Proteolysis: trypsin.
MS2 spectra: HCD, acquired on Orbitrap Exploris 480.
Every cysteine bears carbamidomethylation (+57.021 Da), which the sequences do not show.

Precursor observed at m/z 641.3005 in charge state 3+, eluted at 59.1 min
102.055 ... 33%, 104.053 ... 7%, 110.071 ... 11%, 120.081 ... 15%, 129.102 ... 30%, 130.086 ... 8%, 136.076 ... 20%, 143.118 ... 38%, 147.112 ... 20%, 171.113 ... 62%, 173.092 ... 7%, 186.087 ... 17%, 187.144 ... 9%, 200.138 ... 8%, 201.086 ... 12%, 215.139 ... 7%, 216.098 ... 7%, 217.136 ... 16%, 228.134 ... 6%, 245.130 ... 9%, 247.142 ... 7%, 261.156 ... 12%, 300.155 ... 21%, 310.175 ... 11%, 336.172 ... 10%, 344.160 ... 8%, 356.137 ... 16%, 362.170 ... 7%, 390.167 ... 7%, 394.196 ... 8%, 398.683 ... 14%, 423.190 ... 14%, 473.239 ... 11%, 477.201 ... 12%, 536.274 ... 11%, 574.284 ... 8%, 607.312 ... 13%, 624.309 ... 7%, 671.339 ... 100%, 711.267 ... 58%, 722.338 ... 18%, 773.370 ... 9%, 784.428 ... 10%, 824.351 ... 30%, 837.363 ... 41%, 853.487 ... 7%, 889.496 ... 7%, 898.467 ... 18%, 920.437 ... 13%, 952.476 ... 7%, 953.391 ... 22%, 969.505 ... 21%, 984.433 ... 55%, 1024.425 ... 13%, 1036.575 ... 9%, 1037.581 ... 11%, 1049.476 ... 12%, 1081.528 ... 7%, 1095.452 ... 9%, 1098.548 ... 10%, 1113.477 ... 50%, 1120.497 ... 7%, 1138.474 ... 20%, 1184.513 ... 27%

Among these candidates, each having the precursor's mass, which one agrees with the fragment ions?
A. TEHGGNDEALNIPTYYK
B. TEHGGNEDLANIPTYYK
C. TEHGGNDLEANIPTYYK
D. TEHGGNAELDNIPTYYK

Option: C; peptide: TEHGGNDLEANIPTYYK. Count the b and y ions that match: 12 for A, 13 for B, 17 for C and 10 for D.

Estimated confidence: 99%
Peak labels: 671.339 y(5); 711.267 b(7); 102.055 immonium E; 129.102 y(1)-H2O; 824.351 b(8); 953.391 b(9); 969.505 y(8); 1138.474 b(11); 136.076 immonium Y; 147.112 y(1); 898.467 y(7); 356.137 b(7)²⁺; 1024.425 b(10); 477.201 b(9)²⁺; 310.175 y(2); 110.071 immonium H; 473.239 y(3); 784.428 y(6); 1098.548 y(9); 336.172 y(5)²⁺; 130.086 y(1)-NH3; 574.284 y(4); 344.160 int PTY-H2O; 362.170 int PTY; 952.476 y(8)-NH3
Probable second peptide in the scan: VAEFDDALM(+15.99)EK [z=2] - 171.113 b(2); 300.155 b(3); 423.190 y(3); 536.274 y(4); 607.312 y(5); 722.338 y(6); 837.363 y(7); 984.433 y(8); 1113.477 y(9); 1184.513 y(10)